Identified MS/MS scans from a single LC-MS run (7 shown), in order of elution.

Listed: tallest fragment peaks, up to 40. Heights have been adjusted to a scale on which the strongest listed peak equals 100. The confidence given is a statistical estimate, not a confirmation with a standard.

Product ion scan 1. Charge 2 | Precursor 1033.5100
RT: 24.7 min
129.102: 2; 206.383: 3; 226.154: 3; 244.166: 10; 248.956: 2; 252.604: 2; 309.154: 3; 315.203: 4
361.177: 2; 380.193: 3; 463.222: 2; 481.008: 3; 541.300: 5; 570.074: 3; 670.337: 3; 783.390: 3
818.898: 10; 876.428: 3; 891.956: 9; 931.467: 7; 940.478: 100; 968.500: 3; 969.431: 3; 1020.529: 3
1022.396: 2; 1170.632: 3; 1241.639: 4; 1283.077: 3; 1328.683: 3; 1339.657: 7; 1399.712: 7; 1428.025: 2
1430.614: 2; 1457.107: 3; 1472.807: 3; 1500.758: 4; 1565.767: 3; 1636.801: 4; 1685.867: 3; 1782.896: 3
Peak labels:
y2 244.166
y3 315.203
y5 541.300
y11 1170.632
y12 1241.639
y13 1328.683
y14 1399.712
y15 1500.758
y17 1685.867
y18 1782.896
y18^2 891.956
y19^2 940.478
b18^2 876.428
y1-H2O 129.102
y2-H2O 226.154
y19-H2O^2 931.467
int(PPN) 309.154
int(PPNA) 380.193
Suggested sequence: ADPPNATASASSREGLPEAPK
Certainty: 0.99
Other candidates: nothing close

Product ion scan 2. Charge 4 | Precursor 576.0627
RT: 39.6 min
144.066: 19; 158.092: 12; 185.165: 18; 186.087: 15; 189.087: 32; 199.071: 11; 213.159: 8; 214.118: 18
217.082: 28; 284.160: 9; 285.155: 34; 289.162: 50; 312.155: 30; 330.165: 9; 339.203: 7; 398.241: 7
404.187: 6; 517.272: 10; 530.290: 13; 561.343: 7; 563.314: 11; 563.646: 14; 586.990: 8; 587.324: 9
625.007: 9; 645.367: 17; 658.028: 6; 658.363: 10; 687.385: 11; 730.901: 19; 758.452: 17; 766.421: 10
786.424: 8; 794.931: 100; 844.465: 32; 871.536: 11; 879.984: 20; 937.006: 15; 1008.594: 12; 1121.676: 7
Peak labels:
y2 289.162
y3 404.187
y4 517.272
y5 645.367
y6 758.452
y7 871.536
y8 1008.594
y9 1121.676
y9^2 561.343
y11^2 687.385
y12^2 730.901
y13^2 766.421
y14^2 794.931
y14^3 530.290
y15^2 844.465
y15^3 563.314
y16^2 879.984
y16^3 586.990
y17^2 937.006
y17^3 625.007
y18^3 658.028
b2 217.082
b3 330.165
y1-NH3 158.092
y14-NH3^2 786.424
b2-H2O 199.071
b3-H2O 312.155
a2 189.087
int(IV-CO) 185.165
int(NA) 186.087
int(IV) 213.159
int(VN) 214.118
int(VNA) 285.155
int(IVNA) 398.241
y15^3 13C 563.646
y16^3 13C 587.324
y18^3 13C 658.363
Suggested sequence: DTIVNAVGASHDIHLLKIDNR
Certainty: 0.99
Other candidates: nothing close

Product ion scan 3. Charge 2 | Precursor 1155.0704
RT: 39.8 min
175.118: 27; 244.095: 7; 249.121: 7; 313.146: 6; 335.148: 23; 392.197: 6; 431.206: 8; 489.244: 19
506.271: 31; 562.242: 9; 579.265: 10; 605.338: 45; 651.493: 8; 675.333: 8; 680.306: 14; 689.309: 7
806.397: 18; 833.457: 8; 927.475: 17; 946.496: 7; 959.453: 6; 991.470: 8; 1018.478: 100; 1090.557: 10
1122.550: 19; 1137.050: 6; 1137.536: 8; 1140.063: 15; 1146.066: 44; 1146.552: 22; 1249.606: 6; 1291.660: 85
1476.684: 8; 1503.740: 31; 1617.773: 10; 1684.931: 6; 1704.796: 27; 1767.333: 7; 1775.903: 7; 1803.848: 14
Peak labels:
y1 175.118
y4 506.271
y5 605.338
y7 833.457
y12 1291.660
y14 1503.740
y15 1617.773
b5 579.265
b7 806.397
b9 1018.478
b13^2 689.309
b14 1476.684
b16 1704.796
b17 1803.848
y3-NH3 392.197
y4-NH3 489.244
b5-NH3 562.242
b6-NH3 675.333
b13-H2O^2 680.306
prec-H2O^2 1146.066
prec-NH3^2 1146.552
Suggested sequence: MGSFRINPDGSQSVVEVPYAR
Certainty: 0.90
Other candidates: nothing close

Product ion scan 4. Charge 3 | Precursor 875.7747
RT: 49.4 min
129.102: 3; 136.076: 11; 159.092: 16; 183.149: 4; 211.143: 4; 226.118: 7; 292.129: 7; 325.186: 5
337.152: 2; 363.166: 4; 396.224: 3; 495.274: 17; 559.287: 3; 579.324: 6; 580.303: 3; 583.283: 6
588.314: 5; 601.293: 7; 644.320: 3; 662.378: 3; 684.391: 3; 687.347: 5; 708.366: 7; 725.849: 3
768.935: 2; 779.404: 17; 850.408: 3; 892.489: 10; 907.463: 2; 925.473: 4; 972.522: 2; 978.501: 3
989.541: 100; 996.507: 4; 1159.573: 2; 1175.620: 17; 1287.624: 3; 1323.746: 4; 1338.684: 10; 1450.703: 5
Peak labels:
y4 579.324
y5 708.366
y6 779.404
y7 892.489
y8 989.541
y8^2 495.274
y9 1175.620
y9^2 588.314
y10 1338.684
b5 601.293
b8 925.473
b9 996.507
b10 1159.573
b11 1287.624
b11^2 644.320
b12 1450.703
b12^2 725.849
y8-NH3 972.522
b5-H2O 583.283
b8-H2O 907.463
b9-H2O 978.501
int(PL-CO) 183.149
int(PL) 211.143
int(QP) 226.118
int(YQ) 292.129
int(PQV) 325.186
int(AYQ) 363.166
int(PQVA) 396.224
int(PQVAY) 559.287
int(PQVAYQ) 687.347
imm(Y) 136.076
imm(W) 159.092
Suggested sequence: ENKTQPQVAYQYWPLAELQYR
Certainty: 0.99
Other candidates: nothing close

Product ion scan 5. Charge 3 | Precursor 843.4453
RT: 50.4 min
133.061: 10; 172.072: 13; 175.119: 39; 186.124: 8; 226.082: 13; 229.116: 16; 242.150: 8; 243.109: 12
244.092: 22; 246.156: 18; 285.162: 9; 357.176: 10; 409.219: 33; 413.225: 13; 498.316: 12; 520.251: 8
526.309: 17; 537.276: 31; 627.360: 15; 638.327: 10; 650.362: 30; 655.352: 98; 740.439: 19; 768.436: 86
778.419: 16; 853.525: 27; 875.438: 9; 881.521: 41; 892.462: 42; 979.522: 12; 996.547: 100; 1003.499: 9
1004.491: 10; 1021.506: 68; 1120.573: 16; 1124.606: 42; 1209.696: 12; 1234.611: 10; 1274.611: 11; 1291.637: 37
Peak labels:
y1 175.119
y2 246.156
y3 409.219
y4 537.276
y5 650.362
y6 778.419
y7 892.462
y8 1021.506
y9 1120.573
y10 1234.611
y11 1291.637
b3 413.225
b4 526.309
b5 655.352
b6 768.436
b7 881.521
b8 996.547
b9 1124.606
y4-NH3 520.251
y7-NH3 875.438
y8-H2O 1003.499
y11-NH3 1274.611
b5-NH3 638.327
b8-NH3 979.522
a4 498.316
a5 627.360
a6 740.439
a7 853.525
int(GN) 172.072
int(LD) 229.116
int(QL) 242.150
int(NQ) 243.109
int(DQ) 244.092
int(LDQ) 357.176
Suggested sequence: RQQLELLDQLGNVENQLQYAR
Certainty: 0.99
Other candidates: nothing close

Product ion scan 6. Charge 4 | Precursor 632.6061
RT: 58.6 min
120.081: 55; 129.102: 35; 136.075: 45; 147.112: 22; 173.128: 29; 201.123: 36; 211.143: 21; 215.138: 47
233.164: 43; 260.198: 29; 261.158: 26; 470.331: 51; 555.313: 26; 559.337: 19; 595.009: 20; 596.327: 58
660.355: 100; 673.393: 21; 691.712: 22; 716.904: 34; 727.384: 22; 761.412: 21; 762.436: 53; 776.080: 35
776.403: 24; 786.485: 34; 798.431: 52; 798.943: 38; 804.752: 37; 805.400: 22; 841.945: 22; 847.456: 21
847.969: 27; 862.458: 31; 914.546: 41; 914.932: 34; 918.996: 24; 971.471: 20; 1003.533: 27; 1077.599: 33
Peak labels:
y1 147.112
y10^2 596.327
y11^2 660.355
y12^2 716.904
y13^2 798.431
y14^2 862.458
y15^2 918.996
y17^3 691.712
y19^3 762.436
y1-H2O 129.102
y2-NH3 201.123
b7-H2O 786.485
b8-H2O 914.546
b9-H2O 1077.599
a2 215.138
imm(Y) 136.075
Suggested sequence: EILVHVLQYIQYLQRNIDAAK
Certainty: 0.90
Other candidates: nothing close

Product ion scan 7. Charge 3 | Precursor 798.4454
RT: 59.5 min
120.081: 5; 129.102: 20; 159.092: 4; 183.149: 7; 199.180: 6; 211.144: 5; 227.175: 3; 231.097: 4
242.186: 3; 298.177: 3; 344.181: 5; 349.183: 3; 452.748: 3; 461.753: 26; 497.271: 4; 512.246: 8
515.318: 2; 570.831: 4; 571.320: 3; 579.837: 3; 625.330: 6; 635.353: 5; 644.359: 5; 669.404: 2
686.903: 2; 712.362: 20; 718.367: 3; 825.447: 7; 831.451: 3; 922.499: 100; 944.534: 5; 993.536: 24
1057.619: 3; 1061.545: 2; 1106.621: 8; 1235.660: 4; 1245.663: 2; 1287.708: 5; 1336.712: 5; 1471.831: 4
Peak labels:
y3 349.183
y4 512.246
y5 625.330
y6 712.362
y7 825.447
y8 922.499
y8^2 461.753
y9 993.536
y9^2 497.271
y10 1106.621
y11 1235.660
y12 1336.712
b2 227.175
b6 669.404
b8 944.534
b9 1057.619
b10^2 579.837
b11 1287.708
b11^2 644.359
b13 1471.831
y8-H2O^2 452.748
b10-H2O^2 570.831
b10-NH3^2 571.320
b11-H2O^2 635.353
a2 199.180
int(PL-CO) 183.149
int(PL) 211.144
int(TE) 231.097
int(LK) 242.186
int(PLS) 298.177
int(LTE) 344.181
imm(F) 120.081
imm(W) 159.092
Suggested sequence: LLKWGAQFLTELAPLSIYSSR
Certainty: 0.99
Other candidates: nothing close

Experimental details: The sample: run type: standard. Fragmentation by HCD. Source: synthetic peptides.